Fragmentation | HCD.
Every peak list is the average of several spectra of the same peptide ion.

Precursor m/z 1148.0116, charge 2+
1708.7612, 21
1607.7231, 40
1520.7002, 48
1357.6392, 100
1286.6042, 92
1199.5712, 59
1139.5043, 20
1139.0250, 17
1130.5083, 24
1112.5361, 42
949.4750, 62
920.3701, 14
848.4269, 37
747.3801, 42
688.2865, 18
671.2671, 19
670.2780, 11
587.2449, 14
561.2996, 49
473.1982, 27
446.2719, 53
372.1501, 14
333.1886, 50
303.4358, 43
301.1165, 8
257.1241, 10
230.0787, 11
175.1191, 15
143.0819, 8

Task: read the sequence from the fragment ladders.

At charge 2+, a precursor m/z of 1148.0116 gives a neutral mass of 2294.009 Da.

We read the y series from the C-terminus, starting from water plus a proton (19.018):
y1 175.1191: +156.1013 = R
y3 333.1886: +158.0695 = a gap that may be A + S, or G + T (this step gives no order)
y4 446.2719: +113.0833 = L/I
y5 561.2996: +115.0277 = D
y6 747.3801: +186.0805 = W
y7 848.4269: +101.0468 = T
y8 949.4750: +101.0481 = T
y9 1112.5361: +163.0611 = Y
y10 1199.5712: +87.0351 = S
y11 1286.6042: +87.0330 = S
y12 1357.6392: +71.0350 = A
y13 1520.7002: +163.0610 = Y
y14 1607.7231: +87.0229 = S
Final y -> MH+: 687.29 = an unread stretch

The b ladder begins at 1.007 (a proton) and is read from the N-terminus:
b2 143.0819: +142.0746 = maybe A + A
b3 257.1241: +114.0422 = N
b4 372.1501: +115.0260 = D
b5 473.1982: +101.0481 = T
b6 587.2449: +114.0467 = N
b7 688.2865: +101.0416 = T

From these steps alone: [142.0746]NDTNTSYASSYTTWDL[158.0695]R. L is written for L/I.

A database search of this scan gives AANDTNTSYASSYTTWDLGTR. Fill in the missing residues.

The gap of 142.0746 is AA, calculated 142.074.
The gap of 158.0695 is GT, calculated 158.069.
Its calculated mass is 2294.009 Da, and the precursor gives 2294.009.

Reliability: firm
Peak labels: b_2 143.08 | y_1 175.12 | int ND 230.08 | b_3 257.12 | int AND 301.12 | y_3 333.19 | b_4 372.15 | y_4 446.27 | b_5 473.20 | y_5 561.30 | b_6 587.24 | b_7-18 670.28 | b_7-17 671.27 | b_7 688.29 | y_6 747.38 | y_7 848.43 | b_9-18 920.37 | y_8 949.48 | y_9 1112.54 | p-17^2 1139.50 | y_10 1199.57 | y_11 1286.60 | y_12 1357.64 | y_13 1520.70 | y_14 1607.72